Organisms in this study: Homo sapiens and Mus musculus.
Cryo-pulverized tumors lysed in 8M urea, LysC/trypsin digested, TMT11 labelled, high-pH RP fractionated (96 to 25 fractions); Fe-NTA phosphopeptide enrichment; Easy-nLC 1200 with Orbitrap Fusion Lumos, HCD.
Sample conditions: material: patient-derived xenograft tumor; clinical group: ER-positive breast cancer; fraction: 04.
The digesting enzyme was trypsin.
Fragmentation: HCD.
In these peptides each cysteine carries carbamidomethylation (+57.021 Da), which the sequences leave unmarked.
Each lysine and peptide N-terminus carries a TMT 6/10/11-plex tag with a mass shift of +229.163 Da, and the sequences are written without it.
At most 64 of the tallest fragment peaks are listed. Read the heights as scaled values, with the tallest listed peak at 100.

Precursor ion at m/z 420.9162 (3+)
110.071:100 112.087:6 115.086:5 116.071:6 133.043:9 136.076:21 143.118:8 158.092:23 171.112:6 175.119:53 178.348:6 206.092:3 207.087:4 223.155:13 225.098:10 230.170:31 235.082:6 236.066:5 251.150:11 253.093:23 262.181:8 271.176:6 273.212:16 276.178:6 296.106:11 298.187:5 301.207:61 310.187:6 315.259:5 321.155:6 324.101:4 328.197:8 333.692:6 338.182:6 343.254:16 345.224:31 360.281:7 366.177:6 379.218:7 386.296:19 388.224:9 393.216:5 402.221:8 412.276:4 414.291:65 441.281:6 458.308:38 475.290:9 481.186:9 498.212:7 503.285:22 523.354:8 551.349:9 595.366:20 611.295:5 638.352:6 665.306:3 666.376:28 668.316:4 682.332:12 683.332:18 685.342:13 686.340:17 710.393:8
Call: ALHDHLGLR
Posterior probability: 99%
Elemental formula: C53[13C]4H94N17[15N]O14
Calculated mass: 1259.7301 Da
Intensity explained: 70%
Cleavages seen: 7 of 8
Species: Homo sapiens
Neutral mass: 1259.727 Da
Stretches of unproven order: G7-L8
Fragment ions: [(110.071, "imm(H)"), (112.087, "imm(R-NH3)"), (143.118, "internal-LG-CO"), (158.092, "y1-NH3"), (171.112, "internal-LG"), (175.119, "y1"), (223.155, "internal-LH-CO"), (225.098, "internal-HD-CO"), (230.170, "tag ion"), (251.150, "internal-LH"), (253.093, "internal-HD"), (271.176, "y2-NH3"), (273.212, "a1"), (276.178, "b3^2"), (298.187, "y5^2"), (301.207, "b1"), (328.197, "y3-NH3"), (333.692, "b4^2"), (345.224, "y3"), (366.177, "internal-LHD"), (386.296, "a2"), (393.216, "b5-H2O^2"), (402.221, "b5^2"), (414.291, "b2"), (441.281, "y4-NH3"), (458.308, "y4"), (523.354, "a3"), (551.349, "b3"), (595.366, "y5"), (666.376, "b4"), (710.393, "y6")]